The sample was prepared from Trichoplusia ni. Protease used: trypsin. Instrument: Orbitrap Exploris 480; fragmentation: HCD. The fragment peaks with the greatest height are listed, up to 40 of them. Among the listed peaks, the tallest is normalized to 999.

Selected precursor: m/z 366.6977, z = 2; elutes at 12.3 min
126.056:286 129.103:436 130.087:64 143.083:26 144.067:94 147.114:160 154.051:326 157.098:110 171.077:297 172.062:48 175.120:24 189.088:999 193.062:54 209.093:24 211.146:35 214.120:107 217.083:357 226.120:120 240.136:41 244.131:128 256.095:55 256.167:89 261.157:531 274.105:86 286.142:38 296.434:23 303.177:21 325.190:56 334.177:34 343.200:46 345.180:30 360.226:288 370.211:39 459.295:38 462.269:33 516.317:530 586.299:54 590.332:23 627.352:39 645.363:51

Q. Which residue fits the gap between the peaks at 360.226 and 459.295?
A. Measured gap 99.069 versus residue mass 99.068: a match to valine (V).

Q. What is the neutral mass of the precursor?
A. The expression (m/z − 1.00728) × 2 evaluates to 731.381 Da.

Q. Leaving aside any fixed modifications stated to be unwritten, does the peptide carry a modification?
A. No.

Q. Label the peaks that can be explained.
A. a2 = 189.088 | y2 = 261.157 | y5 = 516.317 | y1-H2O = 129.103 | b2 = 217.083 | y3 = 360.226 | y1 = 147.114 | y2-NH3 = 244.131 | internal-GV = 157.098 | internal-VN = 214.120 | internal-GVV = 256.167 | b3 = 274.105 | y1-NH3 = 130.087 | b3-H2O = 256.095 | y6 = 645.363 | y3-NH3 = 343.200 | y6-H2O = 627.352 | internal-GVVN = 370.211 | y4 = 459.295 | internal-EGV = 286.142

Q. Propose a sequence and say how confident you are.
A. {"SEGVVNK": "secure"}

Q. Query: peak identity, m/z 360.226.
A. Ion: y3. m/z: 360.226. Corresponds to the last 3 residues (VNK), charge 1+.

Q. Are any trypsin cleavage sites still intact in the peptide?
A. None were missed.

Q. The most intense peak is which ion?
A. Ion a2 is the peak at m/z 189.088: the first 2 residues (SE), charge 1+, minus CO.

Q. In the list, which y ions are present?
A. y1, y2, y3, y4, y5 and y6.